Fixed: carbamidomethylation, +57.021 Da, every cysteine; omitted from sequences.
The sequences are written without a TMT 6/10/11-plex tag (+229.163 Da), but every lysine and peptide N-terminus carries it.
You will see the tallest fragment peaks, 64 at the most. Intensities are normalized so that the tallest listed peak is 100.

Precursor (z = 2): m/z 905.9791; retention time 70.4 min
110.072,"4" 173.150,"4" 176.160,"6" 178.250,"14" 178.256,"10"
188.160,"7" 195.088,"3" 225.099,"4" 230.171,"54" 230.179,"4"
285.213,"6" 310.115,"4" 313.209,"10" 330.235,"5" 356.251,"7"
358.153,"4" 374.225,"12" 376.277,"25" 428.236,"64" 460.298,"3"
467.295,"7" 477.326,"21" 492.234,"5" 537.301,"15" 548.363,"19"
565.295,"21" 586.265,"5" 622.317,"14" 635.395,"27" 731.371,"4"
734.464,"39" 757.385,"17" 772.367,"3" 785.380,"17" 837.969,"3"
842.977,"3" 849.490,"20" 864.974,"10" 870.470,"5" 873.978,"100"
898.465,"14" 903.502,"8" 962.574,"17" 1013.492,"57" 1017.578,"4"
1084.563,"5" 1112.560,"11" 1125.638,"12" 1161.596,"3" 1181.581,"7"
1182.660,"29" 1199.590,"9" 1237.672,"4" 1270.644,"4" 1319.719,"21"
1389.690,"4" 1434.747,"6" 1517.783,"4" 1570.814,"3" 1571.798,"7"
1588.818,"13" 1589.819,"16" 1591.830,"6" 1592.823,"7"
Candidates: {"M(+15.99)DHGYLDVSATK": "99%"}
Elemental formula: C73[13C]8H129N17[15N]2O25S
Explained intensity: 71%
Taxon: Desulfitobacterium hafniense
Observed mass: 1809.944 Da
Peak identities:
  376.277 y1 +K
  477.326 y2 +T
  548.363 y3 +A
  635.395 y4 +S
  734.464 y5 +V
  849.490 y6 +D
  962.574 y7 +L
  1125.638 y8 +Y
  1182.660 y9 +G
  1319.719 y10 +H
  1434.747 y11 +D
  492.234 b2 +M(+15.99)D
  460.298 y2-17
  428.236 b2-64
  565.295 b3-64
  622.317 b4-64
  785.380 b5-64
  898.465 b6-64
  1013.492 b7-64
  1112.560 b8-64
  1199.590 b9-64
  873.978 precursor-64(2+)
  310.115 internal DHG
  358.153 internal HGY
  110.072 imm(H)
  230.171 whole tag

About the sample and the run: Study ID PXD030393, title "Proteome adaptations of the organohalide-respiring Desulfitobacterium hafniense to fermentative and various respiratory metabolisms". The sample was prepared from Desulfitobacterium hafniense DCB-2. Recorded for this sample: strain: DCB-2; material: cells; extract: OFF-Gel peptide fraction; fraction: 04. The sample was digested using trypsin. The fragmentation method was HCD, and the measurements were made on Orbitrap Fusion Lumos.